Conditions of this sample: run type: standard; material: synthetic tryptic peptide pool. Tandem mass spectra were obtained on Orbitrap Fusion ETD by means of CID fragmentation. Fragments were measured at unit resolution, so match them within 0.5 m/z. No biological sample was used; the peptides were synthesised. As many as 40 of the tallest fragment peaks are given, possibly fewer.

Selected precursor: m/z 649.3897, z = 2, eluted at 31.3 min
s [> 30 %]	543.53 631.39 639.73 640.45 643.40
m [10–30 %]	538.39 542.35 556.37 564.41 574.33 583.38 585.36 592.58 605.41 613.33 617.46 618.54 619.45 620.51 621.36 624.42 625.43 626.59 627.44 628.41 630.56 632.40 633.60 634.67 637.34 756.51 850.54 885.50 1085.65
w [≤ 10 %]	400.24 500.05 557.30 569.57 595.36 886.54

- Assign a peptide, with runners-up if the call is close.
  LVSLEIPSSKPK
Assignment confidence: 99%

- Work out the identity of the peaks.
  y6 = 643.40, y7 +I = 756.51, y8 +E = 885.50, y9 2+ +L = 500.05, y10 +S = 1085.65, y10 2+ = 543.53, b5 = 542.35, y6-H2O = 625.43, b6-H2O = 637.34, p-H2O 2+ = 640.45, y8 isotope = 886.54

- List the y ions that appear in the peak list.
  y6, y7, y8, y9 and y10.

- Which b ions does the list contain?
  b5.

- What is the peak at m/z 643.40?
  You are looking at y6 at m/z 643.40, which corresponds to the last 6 residues (PSSKPK), charge 1+.